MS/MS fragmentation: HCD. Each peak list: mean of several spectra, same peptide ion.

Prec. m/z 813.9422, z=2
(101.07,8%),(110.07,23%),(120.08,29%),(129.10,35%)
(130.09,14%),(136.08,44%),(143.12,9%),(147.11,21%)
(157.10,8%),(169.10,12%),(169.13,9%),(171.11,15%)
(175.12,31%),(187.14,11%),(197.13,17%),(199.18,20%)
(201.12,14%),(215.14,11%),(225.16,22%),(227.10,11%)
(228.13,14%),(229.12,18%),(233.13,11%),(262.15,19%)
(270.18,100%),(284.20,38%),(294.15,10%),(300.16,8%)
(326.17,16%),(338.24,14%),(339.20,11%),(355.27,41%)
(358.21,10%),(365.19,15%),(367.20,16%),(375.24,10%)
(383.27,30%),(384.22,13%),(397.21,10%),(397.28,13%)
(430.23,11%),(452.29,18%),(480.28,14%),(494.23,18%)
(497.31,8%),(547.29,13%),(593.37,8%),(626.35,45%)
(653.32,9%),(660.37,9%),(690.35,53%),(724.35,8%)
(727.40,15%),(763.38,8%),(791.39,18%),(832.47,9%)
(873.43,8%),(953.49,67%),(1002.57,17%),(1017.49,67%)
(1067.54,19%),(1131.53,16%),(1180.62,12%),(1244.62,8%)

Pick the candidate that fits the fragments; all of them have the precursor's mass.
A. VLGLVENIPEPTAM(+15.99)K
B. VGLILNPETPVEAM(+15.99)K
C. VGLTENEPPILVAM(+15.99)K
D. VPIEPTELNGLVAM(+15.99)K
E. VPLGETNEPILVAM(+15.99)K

B; VGLILNPETPVEAM(+15.99)K. For the b and y ions, the match counts are 6 for A, 12 for B, 5 for C, 4 for D and 4 for E.

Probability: 99%
Matched peaks: y1 147.11, y2 294.15, y3 365.19, y4 494.23, y6 690.35, y7 791.39, y9 1017.49, y10 1131.53, y11 1244.62, b2 157.10, b3 270.18, b4 383.27, y1-NH3 130.09, y4-CH4SO 430.23, y6-CH4SO 626.35, y7-CH4SO 727.40, y9-CH4SO 953.49, y10-CH4SO 1067.54, y11-CH4SO 1180.62, b6-NH3 593.37, a2 129.10, a4 355.27, internal GLI 284.20, internal VEA 300.16, internal PVE 326.17, internal PVEA 397.21, internal GLIL 397.28, internal PETPVE 653.32